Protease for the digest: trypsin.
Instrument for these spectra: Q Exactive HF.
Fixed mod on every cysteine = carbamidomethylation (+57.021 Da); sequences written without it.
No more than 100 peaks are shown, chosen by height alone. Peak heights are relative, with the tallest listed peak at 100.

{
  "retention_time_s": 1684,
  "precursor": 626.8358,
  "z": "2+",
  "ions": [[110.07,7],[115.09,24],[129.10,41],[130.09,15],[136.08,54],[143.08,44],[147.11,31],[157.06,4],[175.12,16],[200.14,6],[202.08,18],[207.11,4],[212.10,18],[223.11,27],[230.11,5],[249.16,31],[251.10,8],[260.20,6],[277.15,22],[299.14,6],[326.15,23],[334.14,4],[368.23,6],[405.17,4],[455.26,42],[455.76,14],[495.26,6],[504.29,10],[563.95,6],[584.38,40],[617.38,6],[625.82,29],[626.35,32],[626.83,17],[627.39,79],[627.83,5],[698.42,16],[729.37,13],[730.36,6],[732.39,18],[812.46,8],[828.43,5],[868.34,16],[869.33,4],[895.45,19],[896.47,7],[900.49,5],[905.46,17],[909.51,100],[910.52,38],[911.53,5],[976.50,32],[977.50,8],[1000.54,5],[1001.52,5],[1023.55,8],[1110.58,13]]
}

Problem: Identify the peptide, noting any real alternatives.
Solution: AASNPNNPNLLK (99%)

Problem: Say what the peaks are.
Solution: 115.09 a2, 129.10 y1-H2O, 130.09 y1-NH3, 143.08 b2, 147.11 y1, 202.08 int SN, 212.10 b3-H2O, 230.11 b3, 260.20 y2, 299.14 int SNP, 326.15 b4-H2O, 455.26 y8++, 455.76 y8++ isotope, 584.38 y5, 626.83 precursor++, 698.42 y6, 812.46 y7, 909.51 y8, 910.52 y8 isotope, 911.53 y8 2nd isotope, 1023.55 y9, 1110.58 y10

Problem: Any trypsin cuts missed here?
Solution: Count: 0.

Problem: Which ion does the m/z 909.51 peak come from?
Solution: m/z 909.51 is due to y8, that is, the last 8 residues (PNNPNLLK), charge 1+.

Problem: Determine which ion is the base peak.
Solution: The peak at m/z 909.51 belongs to y8, i.e. the last 8 residues (PNNPNLLK), charge 1+.

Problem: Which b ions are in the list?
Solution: b2 and b3.